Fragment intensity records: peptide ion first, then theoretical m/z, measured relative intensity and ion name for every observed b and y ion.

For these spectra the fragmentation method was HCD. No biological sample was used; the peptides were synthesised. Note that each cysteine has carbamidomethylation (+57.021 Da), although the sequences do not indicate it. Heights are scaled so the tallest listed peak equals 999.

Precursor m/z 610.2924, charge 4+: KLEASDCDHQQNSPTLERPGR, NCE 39
[175.119] 363 "y1";
[232.140] 45 "y2";
[242.186] 204 "b2";
[329.193] 727 "y3";
[364.214] 45 "y6++";
[371.229] 91 "b3";
[414.738] 45 "y7++";
[442.266] 45 "b4";
[463.264] 431 "y8++";
[485.294] 182 "y4";
[506.780] 341 "y9++";
[507.262] 409 "y13+++";
[545.605] 68 "y14+++";
[563.802] 500 "y10++";
[598.948] 227 "y15+++";
[614.337] 68 "y5";
[627.831] 818 "y11++";
[637.291] 227 "y16+++";
[644.325] 45 "b6";
[666.301] 409 "y17+++";
[689.980] 386 "y18+++";
[691.860] 840 "y12++";
[732.994] 114 "y19+++";
[760.390] 999 "y13++";
[770.689] 45 "y20+++";
[817.903] 159 "y14++";
[828.469] 68 "y7";
[897.919] 250 "y15++";
[919.383] 114 "b8";
[925.521] 136 "y8";
[955.432] 136 "y16++";
[998.948] 227 "y17++";
[1034.467] 204 "y18++";
[1098.988] 45 "y19++"

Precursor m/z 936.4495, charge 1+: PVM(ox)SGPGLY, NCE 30
[197.128] 260 "b2";
[344.164] 999 "b3";
[431.196] 240 "b4";
[449.239] 719 "y4";
[488.217] 360 "b5";
[506.261] 280 "y5";
[593.293] 160 "y6";
[642.292] 150 "b7";
[740.328] 130 "y7";
[755.376] 350 "b8"

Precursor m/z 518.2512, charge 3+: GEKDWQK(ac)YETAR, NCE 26
[175.119] 60 "y1";
[187.071] 100 "b2";
[246.156] 40 "y2";
[308.640] 40 "b5++";
[320.158] 80 "y5++";
[347.204] 320 "y3";
[372.669] 30 "b6++";
[405.211] 160 "y6++";
[430.193] 90 "b4";
[457.722] 330 "b7++";
[469.241] 30 "y7++";
[476.246] 699 "y4";
[539.254] 40 "b8++";
[562.280] 10 "y8++";
[603.775] 10 "b9++";
[616.273] 110 "b5";
[639.310] 999 "y5";
[683.841] 400 "y10++";
[744.331] 180 "b6";
[809.415] 370 "y6";
[914.437] 160 "b7";
[937.474] 10 "y7";
[1077.500] 20 "b8"

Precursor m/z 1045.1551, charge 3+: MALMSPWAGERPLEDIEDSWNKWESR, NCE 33
[175.119] 143 "y1";
[203.085] 843 "b2";
[262.151] 337 "y2";
[316.169] 804 "b3";
[391.194] 65 "y3";
[447.209] 26 "b4";
[534.241] 39 "b5";
[546.765] 52 "y8++";
[577.273] 182 "y4";
[604.278] 26 "y9++";
[668.799] 13 "y10++";
[705.368] 104 "y5";
[725.341] 39 "y11++";
[785.381] 39 "b14++";
[819.411] 130 "y6";
[952.445] 26 "y15++";
[1005.490] 91 "y7";
[1021.471] 26 "b18++";
[1030.495] 117 "y16++";
[1092.522] 454 "y8";
[1095.016] 26 "y17++";
[1123.527] 169 "y18++";
[1159.046] 182 "y19++";
[1207.549] 143 "y9";
[1252.085] 130 "y20++";
[1300.612] 999 "y21++";
[1336.592] 143 "y10";
[1344.128] 532 "y22++";
[1409.648] 234 "y23++";
[1449.676] 182 "y11";
[1466.190] 104 "y24++";
[1501.709] 39 "y25++";
[1564.703] 65 "y12";
[1684.782] 39 "b15";
[1797.866] 13 "b16";
[1903.882] 52 "y15"

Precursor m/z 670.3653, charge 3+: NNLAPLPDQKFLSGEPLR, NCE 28
[175.119] 20 "y1";
[229.093] 559 "b2";
[342.177] 549 "b3";
[385.256] 80 "y3";
[413.214] 160 "b4";
[571.320] 50 "y5";
[587.833] 60 "y10++";
[645.346] 20 "y11++";
[658.352] 150 "y6";
[693.872] 869 "y12++";
[750.414] 80 "y13++";
[771.436] 90 "y7";
[798.941] 999 "y14++";
[834.459] 509 "y15++";
[891.001] 120 "y16++";
[918.504] 110 "y8";
[1046.599] 40 "y9";
[1174.658] 30 "y10";
[1386.738] 90 "y12"